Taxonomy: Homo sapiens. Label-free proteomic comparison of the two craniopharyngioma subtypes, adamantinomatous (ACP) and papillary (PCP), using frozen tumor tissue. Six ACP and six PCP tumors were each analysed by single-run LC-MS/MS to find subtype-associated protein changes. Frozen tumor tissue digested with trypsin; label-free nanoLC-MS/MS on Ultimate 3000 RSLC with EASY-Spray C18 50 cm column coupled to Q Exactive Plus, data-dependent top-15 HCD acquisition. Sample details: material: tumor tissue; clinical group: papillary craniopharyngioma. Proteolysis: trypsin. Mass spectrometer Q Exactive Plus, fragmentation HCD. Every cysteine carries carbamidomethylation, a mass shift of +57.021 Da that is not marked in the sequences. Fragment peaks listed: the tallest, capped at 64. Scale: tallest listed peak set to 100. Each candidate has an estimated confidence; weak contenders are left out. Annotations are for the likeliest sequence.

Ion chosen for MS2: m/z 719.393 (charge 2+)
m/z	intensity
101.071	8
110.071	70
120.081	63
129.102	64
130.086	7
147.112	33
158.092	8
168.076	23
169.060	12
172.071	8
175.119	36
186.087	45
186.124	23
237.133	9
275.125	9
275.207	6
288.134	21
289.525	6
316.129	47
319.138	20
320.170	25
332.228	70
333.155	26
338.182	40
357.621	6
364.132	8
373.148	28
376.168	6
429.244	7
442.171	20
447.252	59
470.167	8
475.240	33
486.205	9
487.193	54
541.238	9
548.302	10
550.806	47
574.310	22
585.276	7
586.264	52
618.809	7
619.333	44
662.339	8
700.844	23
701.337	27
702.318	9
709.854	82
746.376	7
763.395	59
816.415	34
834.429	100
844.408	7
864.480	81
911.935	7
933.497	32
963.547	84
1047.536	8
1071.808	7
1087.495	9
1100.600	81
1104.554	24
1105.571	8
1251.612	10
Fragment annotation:
| m/z | ion |
|---|---|
| 175.119 | y(1) |
| 864.480 | y(8) |
| 963.547 | y(9) |
| 1100.600 | y(10) |
| 550.806 | y(10)++ |
| 619.333 | y(11)++ |
| 338.182 | b(3) |
| 475.240 | b(4) |
| 574.310 | b(5) |
| 158.092 | y(1)-NH3 |
| 320.170 | b(3)-H2O |
| 110.071 | H immonium |
Shortlist:
1) VTHHVTSSVTTLR, probability 0.90
PTMs: none; Intensity explained: 31%; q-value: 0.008; Species: Homo sapiens; Measured neutral mass: 1436.771 Da